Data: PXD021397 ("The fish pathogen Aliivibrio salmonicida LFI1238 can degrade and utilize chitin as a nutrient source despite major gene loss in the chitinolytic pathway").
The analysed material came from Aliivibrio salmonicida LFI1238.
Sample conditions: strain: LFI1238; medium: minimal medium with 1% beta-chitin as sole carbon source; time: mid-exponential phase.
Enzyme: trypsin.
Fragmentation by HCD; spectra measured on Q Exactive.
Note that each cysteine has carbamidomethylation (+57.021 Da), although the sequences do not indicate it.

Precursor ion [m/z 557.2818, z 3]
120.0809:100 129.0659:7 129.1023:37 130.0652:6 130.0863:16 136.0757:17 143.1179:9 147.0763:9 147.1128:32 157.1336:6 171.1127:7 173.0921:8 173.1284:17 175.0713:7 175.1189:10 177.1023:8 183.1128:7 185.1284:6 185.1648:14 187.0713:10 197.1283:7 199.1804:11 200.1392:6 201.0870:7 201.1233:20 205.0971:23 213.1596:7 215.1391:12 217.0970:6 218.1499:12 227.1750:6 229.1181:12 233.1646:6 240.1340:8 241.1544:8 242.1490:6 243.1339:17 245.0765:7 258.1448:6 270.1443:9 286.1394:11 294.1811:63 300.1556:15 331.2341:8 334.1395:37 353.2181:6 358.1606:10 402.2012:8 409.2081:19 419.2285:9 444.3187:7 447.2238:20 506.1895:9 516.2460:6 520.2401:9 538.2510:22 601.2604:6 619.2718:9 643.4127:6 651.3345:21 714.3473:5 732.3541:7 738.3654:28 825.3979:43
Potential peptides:
1. FGEIIDGLSSLEDFK (99%)
Theoretical neutral mass: 1668.8247 Da | Precursor mass error: -0.7 ppm | Explained intensity: 77% | Bonds covered: 11 of 14 | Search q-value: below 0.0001 | Organism: Aliivibrio salmonicida | Measured neutral mass: 1668.824 Da | Order not fixed by the main ion series: F1-G2, I5-G7
Annotated peaks:
120.0809,imm(F)
294.1811,y(2)
825.3979,y(7)
129.1023,y(1)-H2O
334.1395,b(3)
147.1128,y(1)
738.3654,y(6)
205.0971,b(2)
538.2510,y(4)
651.3345,y(5)
447.2238,b(4)
201.1233,int LS
409.2081,y(3)
243.1339,int EI
173.1284,int LS-CO
130.0863,y(1)-NH3
300.1556,int GEI
215.1391,int EI-CO
229.1181,int ID
286.1394,int IDG
199.1804,int II-CO
187.0713,int GE
358.1606,int LED
520.2401,y(4)-H2O
143.1179,int GL-CO
419.2285,a(4)
147.0763,int SS-CO
240.1340,int GLS-H2O
177.1023,a(2)
183.1128,int LS-H2O
245.0765,int ED
175.0713,int SS
171.1127,int GL
732.3541,b(7)
258.1448,int GLS
227.1750,int II
714.3473,b(7)-H2O